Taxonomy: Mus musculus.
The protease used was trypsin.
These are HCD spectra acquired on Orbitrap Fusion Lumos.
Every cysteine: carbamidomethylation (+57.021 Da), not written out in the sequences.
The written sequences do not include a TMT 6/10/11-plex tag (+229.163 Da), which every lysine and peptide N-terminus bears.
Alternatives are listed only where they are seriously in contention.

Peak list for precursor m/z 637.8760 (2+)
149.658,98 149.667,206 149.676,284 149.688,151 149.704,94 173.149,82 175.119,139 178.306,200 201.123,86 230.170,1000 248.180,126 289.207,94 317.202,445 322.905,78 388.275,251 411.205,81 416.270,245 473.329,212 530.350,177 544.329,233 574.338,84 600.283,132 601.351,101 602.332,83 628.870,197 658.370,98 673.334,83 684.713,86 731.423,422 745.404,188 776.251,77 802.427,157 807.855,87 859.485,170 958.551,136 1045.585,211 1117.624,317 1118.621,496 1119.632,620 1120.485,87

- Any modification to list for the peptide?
  The answer is no.

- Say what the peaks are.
  473.329 → y2 +PK
530.350 → y3 +G
731.423 → y6 +GGS
859.485 → y7 +Q
958.551 → y8 +V
317.202 → b1 +S
416.270 → b2 +V
544.329 → b3 +Q
601.351 → b4 +G
658.370 → b5 +G
745.404 → b6 +S
802.427 → b7 +G
289.207 → a1
388.275 → a2
628.870 → prec-H2O++
230.170 → intact tag

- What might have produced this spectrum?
  SVQGGSGPK (0.99)

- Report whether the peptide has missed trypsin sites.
  No missed sites.

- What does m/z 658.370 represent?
  m/z 658.370: b5, the first 5 residues (SVQGG), charge 1+.

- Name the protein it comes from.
  Diacylglycerol O-acyltransferase 1 (Dgat1, Q9Z2A7), residues 20 to 28.